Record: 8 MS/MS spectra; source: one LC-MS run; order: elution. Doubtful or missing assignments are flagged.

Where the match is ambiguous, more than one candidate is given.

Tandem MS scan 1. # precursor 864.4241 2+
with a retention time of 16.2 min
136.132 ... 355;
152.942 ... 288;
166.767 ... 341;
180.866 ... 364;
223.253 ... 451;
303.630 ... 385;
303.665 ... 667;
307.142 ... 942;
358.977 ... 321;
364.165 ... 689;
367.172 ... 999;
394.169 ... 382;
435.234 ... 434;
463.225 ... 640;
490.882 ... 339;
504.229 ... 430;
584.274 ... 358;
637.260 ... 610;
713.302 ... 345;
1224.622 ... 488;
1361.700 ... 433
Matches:
* TQHHVEALVEHQN(+0.98)GK (35%)
* TQHHVEALVEHQ(+0.98)NGK (20%)
* other (45%)
Same sequence; the site is what is uncertain.
Observed mass: 1726.834 Da
Ion assignments (best match): 367.172 (b3); 504.229 (b4); 584.274 (y5); 1224.622 (y11); 1361.700 (y12)

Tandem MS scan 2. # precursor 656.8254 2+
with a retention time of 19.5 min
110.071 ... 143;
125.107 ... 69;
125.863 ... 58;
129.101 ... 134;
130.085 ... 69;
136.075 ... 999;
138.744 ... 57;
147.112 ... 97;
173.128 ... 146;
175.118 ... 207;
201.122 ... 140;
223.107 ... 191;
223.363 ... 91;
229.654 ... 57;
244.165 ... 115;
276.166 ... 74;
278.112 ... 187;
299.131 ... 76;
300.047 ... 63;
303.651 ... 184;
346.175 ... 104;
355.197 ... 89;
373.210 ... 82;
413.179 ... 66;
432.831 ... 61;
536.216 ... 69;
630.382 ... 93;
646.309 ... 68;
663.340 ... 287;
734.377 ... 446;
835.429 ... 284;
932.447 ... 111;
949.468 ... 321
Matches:
* LSYNTASNK(+58.01)TR (70%)
* other (30%)
Observed mass: 1311.636 Da
Ion assignments: 136.075 (Y immonium); 173.128 (a2); 175.118 (y1); 201.122 (b2); 276.166 (y2); 278.112 (int. YN); 346.175 (b3-H2O); 646.309 (y5-NH3); 663.340 (y5); 734.377 (y6); 835.429 (y7); 932.447 (y8-NH3); 949.468 (y8)

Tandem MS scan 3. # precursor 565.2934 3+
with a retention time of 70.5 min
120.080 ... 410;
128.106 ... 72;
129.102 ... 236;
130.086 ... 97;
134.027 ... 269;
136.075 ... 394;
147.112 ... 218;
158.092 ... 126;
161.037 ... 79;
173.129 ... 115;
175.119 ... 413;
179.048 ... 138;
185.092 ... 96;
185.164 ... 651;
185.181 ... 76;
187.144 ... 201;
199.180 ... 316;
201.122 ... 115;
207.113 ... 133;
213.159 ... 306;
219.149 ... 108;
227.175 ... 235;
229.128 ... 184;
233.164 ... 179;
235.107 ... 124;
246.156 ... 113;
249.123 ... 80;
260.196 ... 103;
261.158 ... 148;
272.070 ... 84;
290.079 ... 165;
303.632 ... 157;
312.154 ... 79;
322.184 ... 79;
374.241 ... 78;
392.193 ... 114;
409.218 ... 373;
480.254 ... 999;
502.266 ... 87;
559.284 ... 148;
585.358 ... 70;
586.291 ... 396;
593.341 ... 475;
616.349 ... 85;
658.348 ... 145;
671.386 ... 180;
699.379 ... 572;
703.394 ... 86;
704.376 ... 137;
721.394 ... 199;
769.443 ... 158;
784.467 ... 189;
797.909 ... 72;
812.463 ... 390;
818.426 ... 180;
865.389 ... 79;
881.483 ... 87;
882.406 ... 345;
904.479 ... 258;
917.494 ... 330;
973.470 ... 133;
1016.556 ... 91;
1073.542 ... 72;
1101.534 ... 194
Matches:
* VTNRDIIC(+57.02)Q(+0.98)IAYAR (98%)
Modified residues: carbamidomethylation on C8 and deamidation on Q9
Error: -2.0 ppm
Bond coverage: 10 of 13
Observed mass: 1692.858 Da
Order taken from the database: N3-D5, C8-Q9
Ion assignments: 136.075 (Y immonium); 158.092 (y1-NH3); 173.129 (a2); 175.119 (y1); 199.180 (int. II-CO); 201.122 (b2); 207.113 (int. AY-CO); 227.175 (int. II); 229.128 (y2-NH3); 235.107 (int. AY); 246.156 (y2); 290.079 (int. C(+57.02)Q(+0.98)); 392.193 (y3-NH3); 409.218 (y3); 480.254 (y4); 559.284 (parent-H2O^3); 586.291 (b5); 593.341 (y5); 671.386 (a6); 699.379 (b6); 784.467 (a7); 797.909 (y13^2); 812.463 (b7); 865.389 (y7-NH3); 882.406 (y7); 1073.542 (a9); 1101.534 (b9)

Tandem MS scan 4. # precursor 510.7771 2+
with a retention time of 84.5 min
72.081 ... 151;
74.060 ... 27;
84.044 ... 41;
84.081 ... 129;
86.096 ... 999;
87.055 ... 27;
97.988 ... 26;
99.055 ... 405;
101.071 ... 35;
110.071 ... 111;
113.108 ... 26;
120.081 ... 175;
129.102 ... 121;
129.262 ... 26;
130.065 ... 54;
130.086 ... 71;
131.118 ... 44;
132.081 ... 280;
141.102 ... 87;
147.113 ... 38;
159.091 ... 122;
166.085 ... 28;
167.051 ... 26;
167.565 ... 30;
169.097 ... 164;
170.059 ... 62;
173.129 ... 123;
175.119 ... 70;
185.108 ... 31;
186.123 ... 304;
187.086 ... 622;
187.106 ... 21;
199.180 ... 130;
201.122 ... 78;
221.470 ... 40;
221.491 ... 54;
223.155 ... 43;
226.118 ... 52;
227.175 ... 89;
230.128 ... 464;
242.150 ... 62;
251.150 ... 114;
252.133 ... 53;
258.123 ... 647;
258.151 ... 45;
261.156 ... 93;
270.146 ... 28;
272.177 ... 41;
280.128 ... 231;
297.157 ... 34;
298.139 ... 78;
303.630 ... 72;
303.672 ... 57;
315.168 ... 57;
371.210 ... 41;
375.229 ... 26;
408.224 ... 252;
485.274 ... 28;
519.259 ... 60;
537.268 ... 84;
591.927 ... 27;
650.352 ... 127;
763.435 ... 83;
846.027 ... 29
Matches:
* AWLLEK(+57.02)GF (50%)
* other (50%)
Observed mass: 1019.540 Da
Ion assignments: 84.044 (E-H2O immonium); 86.096 (L/I immonium); 120.081 (F immonium); 159.091 (W immonium); 166.085 (y1); 230.128 (a2); 258.123 (b2); 371.210 (b3); 408.224 (y3); 485.274 (int. LEK(+57.02)G); 519.259 (y4-H2O); 537.268 (y4); 650.352 (y5); 763.435 (y6)

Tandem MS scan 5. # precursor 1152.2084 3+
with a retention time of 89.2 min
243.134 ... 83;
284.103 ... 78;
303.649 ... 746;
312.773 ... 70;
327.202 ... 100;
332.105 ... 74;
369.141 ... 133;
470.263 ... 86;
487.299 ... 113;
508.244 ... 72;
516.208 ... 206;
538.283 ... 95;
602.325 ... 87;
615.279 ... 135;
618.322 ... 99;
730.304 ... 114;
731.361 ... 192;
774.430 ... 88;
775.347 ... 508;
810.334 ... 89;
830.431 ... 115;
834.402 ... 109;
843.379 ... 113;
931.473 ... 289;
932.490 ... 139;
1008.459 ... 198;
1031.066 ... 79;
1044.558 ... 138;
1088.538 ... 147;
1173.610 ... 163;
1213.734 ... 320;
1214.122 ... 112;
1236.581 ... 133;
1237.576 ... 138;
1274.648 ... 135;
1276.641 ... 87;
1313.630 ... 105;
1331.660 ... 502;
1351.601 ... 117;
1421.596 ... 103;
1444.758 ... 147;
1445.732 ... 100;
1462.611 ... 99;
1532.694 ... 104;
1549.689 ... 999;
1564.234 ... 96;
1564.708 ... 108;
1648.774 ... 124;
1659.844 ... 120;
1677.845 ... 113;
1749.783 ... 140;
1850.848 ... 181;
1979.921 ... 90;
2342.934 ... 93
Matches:
* VNISSSLESEDISLETTVPTDDISSSEEREGK picked at isotope +1 (90%)
Modified residues: none
Bond coverage: 12 of 31
Observed mass: 3453.603 Da (M+1 peak)
Order taken from the database: V1-I3, S4-E8, S9-L14, P19-T20, D22-I23, S26-E27, E28-K32
Ion assignments: 327.202 (b3); 618.322 (y5); 775.347 (y14^2); 830.431 (b8); 834.402 (y7); 1008.459 (y9); 1236.581 (y11); 1237.576 (y11 isotope); 1351.601 (y12); 1532.694 (y14-NH3); 1549.689 (y14); 1564.234 (y29^2); 1648.774 (y15); 1749.783 (y16); 1850.848 (y17); 1979.921 (y18)

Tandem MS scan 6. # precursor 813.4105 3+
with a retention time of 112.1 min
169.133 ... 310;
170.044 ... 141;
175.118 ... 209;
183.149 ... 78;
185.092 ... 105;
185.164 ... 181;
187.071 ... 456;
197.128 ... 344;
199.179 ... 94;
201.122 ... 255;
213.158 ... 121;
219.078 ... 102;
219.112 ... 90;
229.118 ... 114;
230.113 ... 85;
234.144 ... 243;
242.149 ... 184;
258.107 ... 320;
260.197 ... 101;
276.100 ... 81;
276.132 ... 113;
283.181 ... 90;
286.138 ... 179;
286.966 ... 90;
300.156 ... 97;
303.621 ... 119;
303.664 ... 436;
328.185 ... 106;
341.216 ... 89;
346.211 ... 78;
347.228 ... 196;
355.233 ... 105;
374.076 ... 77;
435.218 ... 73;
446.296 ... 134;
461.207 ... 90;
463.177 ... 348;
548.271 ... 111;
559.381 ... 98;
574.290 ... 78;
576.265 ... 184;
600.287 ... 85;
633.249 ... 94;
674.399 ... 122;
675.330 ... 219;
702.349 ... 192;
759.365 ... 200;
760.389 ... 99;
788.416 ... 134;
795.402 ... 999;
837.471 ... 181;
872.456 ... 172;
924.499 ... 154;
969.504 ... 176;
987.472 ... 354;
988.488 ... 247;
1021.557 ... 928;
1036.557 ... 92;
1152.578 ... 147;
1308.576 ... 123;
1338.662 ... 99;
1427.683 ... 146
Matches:
* ILQM(+15.99)AEGIDIGEMPSYDLVLSK (99%)
Modified residues: oxidation on M4
Error: -1.0 ppm
Bond coverage: 15 of 21
Observed mass: 2437.210 Da
Order taken from the database: I1-Q3, M4-E6, G11-E12, S21-K22
Ion assignments: 199.179 (a2); 234.144 (y2); 258.107 (int. AEG); 286.138 (int. GID); 300.156 (int. EGI); 328.185 (int. DLV); 347.228 (y3); 355.233 (b3); 446.296 (y4); 463.177 (int. PSYD); 559.381 (y5); 576.265 (int. PSYDL); 674.399 (y6); 675.330 (int. PSYDLV); 702.349 (b6); 759.365 (b7); 837.471 (y7); 872.456 (b8); 924.499 (y8); 987.472 (b9); 1021.557 (y9); 1152.578 (y10); 1338.662 (y12)

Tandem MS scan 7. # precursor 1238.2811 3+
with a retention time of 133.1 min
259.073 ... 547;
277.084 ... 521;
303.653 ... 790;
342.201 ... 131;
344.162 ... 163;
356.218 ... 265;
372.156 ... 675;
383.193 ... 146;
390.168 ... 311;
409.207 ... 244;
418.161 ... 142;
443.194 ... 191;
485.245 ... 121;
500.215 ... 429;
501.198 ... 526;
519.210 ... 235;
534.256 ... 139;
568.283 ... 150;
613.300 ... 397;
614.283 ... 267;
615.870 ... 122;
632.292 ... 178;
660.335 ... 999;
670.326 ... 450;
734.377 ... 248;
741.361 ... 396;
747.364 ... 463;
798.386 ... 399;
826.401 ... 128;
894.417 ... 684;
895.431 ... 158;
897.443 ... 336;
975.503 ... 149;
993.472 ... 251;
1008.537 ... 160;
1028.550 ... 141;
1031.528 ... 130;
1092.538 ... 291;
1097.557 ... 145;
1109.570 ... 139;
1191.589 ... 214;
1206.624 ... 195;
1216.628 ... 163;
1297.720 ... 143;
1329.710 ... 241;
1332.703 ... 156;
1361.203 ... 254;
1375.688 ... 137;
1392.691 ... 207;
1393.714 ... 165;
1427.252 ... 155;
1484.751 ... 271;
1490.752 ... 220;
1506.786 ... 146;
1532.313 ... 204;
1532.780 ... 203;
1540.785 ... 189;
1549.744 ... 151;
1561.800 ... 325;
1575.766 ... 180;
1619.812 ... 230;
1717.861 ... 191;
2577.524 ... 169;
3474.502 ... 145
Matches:
* EM(+15.99)LELLDMPAAELLQDHQLLWAQLFSPGVEMK picked at isotope +1 (90%)
Modified residues: oxidation on M2
Bond coverage: 10 of 31
Observed mass: 3711.821 Da (M+1 peak)
Order taken from the database: E1-M2, L6-M8, P9-L20, A22-F25, P27-E30, M31-K32
Ion assignments: 259.073 (b2-H2O); 277.084 (b2); 342.201 (int. LLD); 356.218 (int. LEL); 372.156 (b3-H2O); 383.193 (int. PGVE); 390.168 (b3); 501.198 (b4-H2O); 519.210 (b4); 614.283 (b5-H2O); 632.292 (b5); 660.335 (y6); 747.364 (y7); 1206.624 (y11); 1361.203 (y24^2); 1392.691 (y12); 1540.785 (y27^2); 1717.861 (b30^2)

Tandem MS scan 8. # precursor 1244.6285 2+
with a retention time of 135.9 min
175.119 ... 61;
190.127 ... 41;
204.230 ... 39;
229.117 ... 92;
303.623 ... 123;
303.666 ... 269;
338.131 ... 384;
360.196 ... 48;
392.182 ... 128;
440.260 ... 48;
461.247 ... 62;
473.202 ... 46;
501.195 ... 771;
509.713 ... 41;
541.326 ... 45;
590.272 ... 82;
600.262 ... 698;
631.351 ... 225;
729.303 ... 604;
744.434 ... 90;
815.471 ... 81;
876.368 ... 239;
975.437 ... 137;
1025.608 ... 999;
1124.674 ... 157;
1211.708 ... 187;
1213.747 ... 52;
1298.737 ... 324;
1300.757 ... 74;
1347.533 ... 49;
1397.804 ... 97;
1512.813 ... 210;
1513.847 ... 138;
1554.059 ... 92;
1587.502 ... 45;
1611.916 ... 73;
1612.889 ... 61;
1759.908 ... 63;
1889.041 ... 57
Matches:
* SM(+15.99)AEQIEADVILLRERQEAGGR picked at isotope +1 (55%)
* other (45%)
Observed mass: 2487.242 Da (M+1 peak)
Ion assignments: 175.119 (y1); 360.196 (y4); 600.262 (y6-NH3); 876.368 (b8); 1397.804 (y12); 1611.916 (y14)

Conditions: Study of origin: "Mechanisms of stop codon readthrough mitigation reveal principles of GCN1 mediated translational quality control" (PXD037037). The study covers Caenorhabditis elegans and Homo sapiens. Enzymatic digestion was performed using trypsin. The instrument was Q Exactive HF, and the fragmentation method was HCD.